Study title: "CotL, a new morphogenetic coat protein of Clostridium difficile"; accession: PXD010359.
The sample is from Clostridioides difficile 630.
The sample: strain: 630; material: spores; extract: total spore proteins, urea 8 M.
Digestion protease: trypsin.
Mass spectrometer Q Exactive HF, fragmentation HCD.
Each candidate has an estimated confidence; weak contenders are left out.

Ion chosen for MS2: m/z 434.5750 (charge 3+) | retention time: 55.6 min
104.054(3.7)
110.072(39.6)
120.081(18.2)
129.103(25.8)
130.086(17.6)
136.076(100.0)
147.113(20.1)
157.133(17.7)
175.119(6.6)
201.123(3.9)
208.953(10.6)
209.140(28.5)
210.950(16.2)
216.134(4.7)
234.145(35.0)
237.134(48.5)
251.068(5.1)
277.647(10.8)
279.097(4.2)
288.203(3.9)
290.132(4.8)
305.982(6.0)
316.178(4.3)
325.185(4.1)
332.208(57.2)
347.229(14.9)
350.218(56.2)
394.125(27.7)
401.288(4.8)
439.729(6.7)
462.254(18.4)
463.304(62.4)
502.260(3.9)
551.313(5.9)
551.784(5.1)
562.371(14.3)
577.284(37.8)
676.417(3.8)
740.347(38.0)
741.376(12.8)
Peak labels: 147.113 is y1 +K, 234.145 is y2 +S, 347.229 is y3 +L, 462.254 is y4 +D, 577.284 is y5 +D, 740.347 is y6 +Y, 237.134 is b2 +HV, 350.218 is b3 +L, 463.304 is b4 +I, 562.371 is b5 +V, 129.103 is y1-H2O, 130.086 is y1-NH3, 216.134 is y2-H2O, 332.208 is b3-H2O, 209.140 is a2, 201.123 is internal LS, 279.097 is internal YD, 394.125 is internal YDD, 110.072 is imm. H, 136.076 is imm. Y
Shortlist:
  HVLIVYDDLSK [confident]
Modifications: none
Chemical formula: C60H96N14O18
Precursor error: +0.4 ppm
Measured neutral mass: 1300.703 Da